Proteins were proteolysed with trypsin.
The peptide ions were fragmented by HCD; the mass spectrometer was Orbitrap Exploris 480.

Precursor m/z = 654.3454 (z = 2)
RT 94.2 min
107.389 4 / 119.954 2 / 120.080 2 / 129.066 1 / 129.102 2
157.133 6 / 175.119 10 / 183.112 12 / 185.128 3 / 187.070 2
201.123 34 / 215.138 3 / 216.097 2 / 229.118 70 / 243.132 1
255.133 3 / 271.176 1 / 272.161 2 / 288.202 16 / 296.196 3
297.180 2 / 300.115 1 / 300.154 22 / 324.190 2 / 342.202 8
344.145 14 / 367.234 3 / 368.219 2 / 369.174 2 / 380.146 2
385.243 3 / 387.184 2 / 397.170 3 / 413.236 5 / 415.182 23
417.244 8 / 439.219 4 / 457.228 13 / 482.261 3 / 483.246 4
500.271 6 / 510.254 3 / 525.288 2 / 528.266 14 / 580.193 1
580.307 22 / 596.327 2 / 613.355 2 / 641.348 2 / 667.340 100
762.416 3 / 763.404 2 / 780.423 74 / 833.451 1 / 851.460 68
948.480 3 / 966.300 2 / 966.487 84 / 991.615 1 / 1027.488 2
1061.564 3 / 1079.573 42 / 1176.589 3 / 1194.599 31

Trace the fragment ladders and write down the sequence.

Precursor at m/z 654.3454 and 2+, hence neutral mass 1306.676 Da.

Take water plus a proton (19.018) as the start and read the y series from the C-terminus:
y1 175.119: +156.101 = R
y2 288.202: +113.083 = L/I
y3 417.244: +129.042 = E
y4 580.307: +163.063 = Y
y5 667.340: +87.033 = S
y6 780.423: +113.083 = L/I
y7 851.460: +71.037 = A
y8 966.487: +115.027 = D
y9 1079.573: +113.086 = L/I
y10 1194.599: +115.026 = D
What remains between the final y ion and the whole peptide (MH+)? 113.08 = L/I

b-ion ladder, read starting at the N-terminus, from a single proton (1.007):
b2 229.118: +228.111 = a gap consistent with D + L/I, or E + V, or M + P
b3 342.202: +113.084 = L/I
b4 457.228: +115.026 = D
b5 528.266: +71.038 = A
b6 641.348: +113.082 = L/I

Peptide match LDLDALSYELR; calc. mass 1306.677 Da. The mass differences alone cannot distinguish L from I.

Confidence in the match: very high, 99%
Identified fragments:
y1	175.119
y2	288.202
y3	417.244
y4	580.307
y5	667.340
y6	780.423
y7	851.460
y8	966.487
y9	1079.573
y10	1194.599
b2	229.118
b3	342.202
b4	457.228
b5	528.266
b6	641.348
y2-17	271.176
y6-18	762.416
y6-17	763.404
y7-18	833.451
y8-18	948.480
y9-18	1061.564
y10-18	1176.589
b3-18	324.190
b4-18	439.219
b5-18	510.254
a2	201.123
a5	500.271
a6	613.355
int(AL-28)	157.133
int(AL)	185.128
int(DA)	187.070
int(EL-28)	215.138
int(EL)	243.132
int(ALS)	272.161
int(LDA)	300.154
int(DLD)	344.145
int(SYE)	380.146
int(DALS)	387.184
int(LDAL)	413.236
int(DLDA)	415.182